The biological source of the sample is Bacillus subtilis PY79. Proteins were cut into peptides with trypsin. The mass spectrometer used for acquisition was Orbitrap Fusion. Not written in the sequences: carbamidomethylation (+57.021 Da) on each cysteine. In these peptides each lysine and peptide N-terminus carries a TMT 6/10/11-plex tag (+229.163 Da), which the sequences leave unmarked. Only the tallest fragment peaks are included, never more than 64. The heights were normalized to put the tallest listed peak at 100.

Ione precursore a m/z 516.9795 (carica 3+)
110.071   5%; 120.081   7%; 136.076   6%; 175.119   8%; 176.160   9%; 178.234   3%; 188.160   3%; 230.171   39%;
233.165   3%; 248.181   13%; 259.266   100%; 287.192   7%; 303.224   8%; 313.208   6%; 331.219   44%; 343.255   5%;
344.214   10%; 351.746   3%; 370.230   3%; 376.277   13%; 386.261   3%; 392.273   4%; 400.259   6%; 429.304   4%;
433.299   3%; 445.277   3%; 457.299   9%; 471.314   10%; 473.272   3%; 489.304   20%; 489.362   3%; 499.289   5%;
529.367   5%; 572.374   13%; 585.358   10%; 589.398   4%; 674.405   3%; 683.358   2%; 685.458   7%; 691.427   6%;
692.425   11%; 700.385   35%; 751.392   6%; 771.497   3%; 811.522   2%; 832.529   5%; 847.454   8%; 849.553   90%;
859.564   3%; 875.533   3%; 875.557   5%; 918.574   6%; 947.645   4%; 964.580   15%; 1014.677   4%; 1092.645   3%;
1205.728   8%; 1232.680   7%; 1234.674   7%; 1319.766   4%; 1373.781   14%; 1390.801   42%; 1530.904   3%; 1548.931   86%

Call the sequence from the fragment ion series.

The precursor appears at m/z 516.9795 with charge 3+; its neutral mass is 1547.917 Da.

y fragments, read from the C-terminus, starting with one water and one proton (19.018):
y1 175.119: +156.101 = R
y3 589.398: +414.279 = a gap that fits G + K(+229.16) (order open)
y5 849.553: +260.155 = a gap that fits F + L/I (order open)
y6 964.580: +115.027 = D
y7 1092.645: +128.065 = Q
y8 1205.728: +113.083 = L/I
MH+ exceeds the last y ion by 343.20, corresponding to N with the terminal +229.16

b series | from N-terminus | start H+ (1.007):
b1 344.214: +343.207 = N with the terminal +229.16
b2 457.299: +113.085 = L/I
b3 585.358: +128.059 = Q
b4 700.385: +115.027 = D
b5 847.454: +147.069 = F

Given the precursor mass, the b ion at 847.454 and the y ion at 589.398 break bonds that are 113.08 apart: L/I

Putting the steps together: NLQDFL<414.279>R. This is not a full sequence. L = Leu or Ile.

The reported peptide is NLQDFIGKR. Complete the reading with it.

414.279: GK[+229.1629], 414.279 by calculation
Peptide mass: 1547.919 Da (calculated).

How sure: confident
What each peak is:
y5: 849.55
prec: 1548.93
intact tag: 230.17
b4: 700.39
y6: 964.58
y3-NH3: 572.37
b1: 344.21
b3: 585.36
b2: 457.30
b5: 847.45
y1: 175.12
y8: 1205.73
y4-NH3: 685.46
imm F: 120.08
y5-NH3: 832.53
a2: 429.30
y3: 589.40
y7: 1092.65
y4 2+: 351.75
b4-NH3: 683.36